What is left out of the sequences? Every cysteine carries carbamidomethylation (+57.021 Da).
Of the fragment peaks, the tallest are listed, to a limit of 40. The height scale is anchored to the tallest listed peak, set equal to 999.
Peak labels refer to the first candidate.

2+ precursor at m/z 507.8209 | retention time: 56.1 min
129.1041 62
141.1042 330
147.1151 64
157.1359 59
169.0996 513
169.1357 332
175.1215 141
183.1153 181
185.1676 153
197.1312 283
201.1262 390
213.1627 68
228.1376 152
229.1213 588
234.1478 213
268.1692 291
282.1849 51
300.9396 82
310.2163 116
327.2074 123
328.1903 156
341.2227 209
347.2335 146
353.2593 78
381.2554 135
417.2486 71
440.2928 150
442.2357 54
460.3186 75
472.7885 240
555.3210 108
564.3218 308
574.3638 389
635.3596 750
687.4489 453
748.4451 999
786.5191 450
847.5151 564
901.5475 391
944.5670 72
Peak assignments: y1 +K (147.12), y2 +S (234.15), y3 +I (347.23), y4 +L (460.32), y5 +N (574.36), y6 +I (687.45), y7 +V (786.52), y8 +D (901.55), b2 +LD (229.12), b3 +V (328.19), b5 +IN (555.32), y1-H2O (129.10), a2 (201.13), internal VIN (327.21), internal INL (341.22), internal VINL (440.29), internal DVIN (442.24)
Match: LDVINLISK (99%)
Modifications: none
Chemical formula: C46H83N11O14
Backbone bonds with an ion: 8 of 8
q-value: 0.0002
Source protein: Alpha,alpha-phosphotrehalase (treC, A0A1D2LT62)
Organism: Brochothrix thermosphacta
Probably co-isolated: APVLAFLER/2 at m/z 508.31, with b2 (169.10), y1 (175.12), b3 (268.17), b4 (381.26), y3 (417.25), y4 (564.32), y5 (635.36), y6 (748.45), y7 (847.52), y8 (944.57)

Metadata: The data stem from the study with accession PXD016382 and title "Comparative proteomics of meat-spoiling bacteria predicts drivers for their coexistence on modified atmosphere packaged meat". Experimental condition: material: bacterial cells; medium: meat simulation medium; time: exponential growth phase. Digestion of the proteins employed trypsin. Instrument: Q Exactive HF-X, HCD.